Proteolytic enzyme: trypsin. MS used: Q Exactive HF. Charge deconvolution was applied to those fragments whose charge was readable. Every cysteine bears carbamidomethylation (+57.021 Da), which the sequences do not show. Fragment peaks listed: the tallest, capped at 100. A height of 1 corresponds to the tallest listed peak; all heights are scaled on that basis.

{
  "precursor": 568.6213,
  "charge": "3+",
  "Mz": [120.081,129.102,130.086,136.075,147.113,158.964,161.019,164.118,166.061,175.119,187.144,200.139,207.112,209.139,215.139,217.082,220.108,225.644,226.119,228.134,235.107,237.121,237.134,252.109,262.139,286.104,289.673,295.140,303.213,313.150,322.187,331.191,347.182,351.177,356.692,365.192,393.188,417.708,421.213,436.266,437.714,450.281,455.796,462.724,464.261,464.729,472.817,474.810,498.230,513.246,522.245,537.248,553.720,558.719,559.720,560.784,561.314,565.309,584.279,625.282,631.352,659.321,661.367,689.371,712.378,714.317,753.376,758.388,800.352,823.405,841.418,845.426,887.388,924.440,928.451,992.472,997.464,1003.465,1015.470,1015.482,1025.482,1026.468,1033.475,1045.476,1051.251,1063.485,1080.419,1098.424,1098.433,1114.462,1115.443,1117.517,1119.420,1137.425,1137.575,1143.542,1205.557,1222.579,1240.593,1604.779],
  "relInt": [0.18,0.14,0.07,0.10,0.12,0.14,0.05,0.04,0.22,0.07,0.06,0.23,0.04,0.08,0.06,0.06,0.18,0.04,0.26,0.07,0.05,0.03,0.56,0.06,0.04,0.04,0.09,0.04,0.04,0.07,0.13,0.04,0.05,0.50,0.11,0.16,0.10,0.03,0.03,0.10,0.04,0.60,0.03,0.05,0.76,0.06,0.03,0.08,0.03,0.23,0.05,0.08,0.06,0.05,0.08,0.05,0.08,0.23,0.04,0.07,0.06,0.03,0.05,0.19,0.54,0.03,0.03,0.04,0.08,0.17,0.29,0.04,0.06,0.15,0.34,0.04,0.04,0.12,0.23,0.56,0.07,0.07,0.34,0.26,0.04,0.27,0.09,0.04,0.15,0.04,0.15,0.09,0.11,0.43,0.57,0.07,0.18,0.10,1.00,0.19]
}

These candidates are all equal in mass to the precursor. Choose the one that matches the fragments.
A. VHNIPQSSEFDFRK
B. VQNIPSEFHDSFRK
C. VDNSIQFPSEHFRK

Choice A (VHNIPQSSEFDFRK).

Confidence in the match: 99%
Annotation:
- F immonium, 120.081
- y1-H2O, 129.102
- y1-NH3, 130.086
- y1, 147.113
- internal NI-CO, 200.139
- a2, 209.139
- internal SE, 217.082
- y3++, 225.644
- internal PQ, 226.119
- internal NI, 228.134
- b2, 237.134
- internal HN, 252.109
- internal PQS-H2O, 295.140
- y2, 303.213
- internal PQS, 313.150
- b3, 351.177
- y5++, 356.692
- internal HNI, 365.192
- y6++, 421.213
- a4, 436.266
- y3, 450.281
- b4, 464.261
- y7++, 464.729
- b5, 561.314
- y4, 565.309
- b6, 689.371
- y5, 712.378
- b7-H2O, 758.388
- y6-H2O, 823.405
- y6, 841.418
- b8-H2O, 845.426
- y7, 928.451
- b9, 992.472
- y8-H2O, 997.464
- y8, 1015.482
- y9, 1143.542
- y10-H2O, 1222.579
- y10, 1240.593
- y13, 1604.779